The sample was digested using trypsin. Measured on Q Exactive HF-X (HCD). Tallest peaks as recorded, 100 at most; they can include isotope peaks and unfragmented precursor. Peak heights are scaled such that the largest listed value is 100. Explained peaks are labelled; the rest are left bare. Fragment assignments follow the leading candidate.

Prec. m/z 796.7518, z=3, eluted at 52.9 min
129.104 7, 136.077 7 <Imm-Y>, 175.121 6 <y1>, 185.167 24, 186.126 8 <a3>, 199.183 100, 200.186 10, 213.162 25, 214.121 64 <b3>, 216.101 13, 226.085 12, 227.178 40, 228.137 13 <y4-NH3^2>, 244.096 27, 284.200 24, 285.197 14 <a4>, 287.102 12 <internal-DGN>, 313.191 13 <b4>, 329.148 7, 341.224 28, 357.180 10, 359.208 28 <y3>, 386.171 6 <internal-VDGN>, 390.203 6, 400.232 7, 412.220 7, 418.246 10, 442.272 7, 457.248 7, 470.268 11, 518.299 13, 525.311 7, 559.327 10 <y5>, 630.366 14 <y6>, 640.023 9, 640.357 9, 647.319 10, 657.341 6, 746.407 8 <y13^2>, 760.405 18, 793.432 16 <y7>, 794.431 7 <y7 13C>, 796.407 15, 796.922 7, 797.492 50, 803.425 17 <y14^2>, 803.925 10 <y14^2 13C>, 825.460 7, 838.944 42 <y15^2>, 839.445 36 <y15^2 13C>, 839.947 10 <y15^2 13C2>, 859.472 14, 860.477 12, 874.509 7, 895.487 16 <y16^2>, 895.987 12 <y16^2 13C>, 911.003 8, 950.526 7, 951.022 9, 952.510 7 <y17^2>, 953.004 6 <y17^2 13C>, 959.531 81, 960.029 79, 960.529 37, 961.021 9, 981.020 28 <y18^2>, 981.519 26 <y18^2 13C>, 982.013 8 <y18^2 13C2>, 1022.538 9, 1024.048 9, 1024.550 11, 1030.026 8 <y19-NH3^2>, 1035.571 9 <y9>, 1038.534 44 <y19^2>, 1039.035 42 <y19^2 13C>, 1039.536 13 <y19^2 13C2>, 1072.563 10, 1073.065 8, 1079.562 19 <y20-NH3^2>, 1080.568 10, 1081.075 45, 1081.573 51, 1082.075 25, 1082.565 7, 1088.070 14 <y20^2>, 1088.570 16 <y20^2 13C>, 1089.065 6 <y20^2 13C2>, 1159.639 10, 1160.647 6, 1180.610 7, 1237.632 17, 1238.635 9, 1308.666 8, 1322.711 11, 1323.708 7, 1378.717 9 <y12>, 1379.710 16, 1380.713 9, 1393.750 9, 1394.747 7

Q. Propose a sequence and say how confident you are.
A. GGVVDGNIANLDDINKYASLPSR
How sure: 0.99
Likely interfering peptide: IVAAGTGYVLNDGSVR, 2+, precursor 796.43. Ions: 213.162 [b2], 284.200 [b3], 418.246 [y4], 647.319 [y6], 760.405 [y7], 859.472 [y8], 1022.538 [y9], 1180.610 [y11], 1237.632 [y12], 1308.666 [y13], 1379.710 [y14]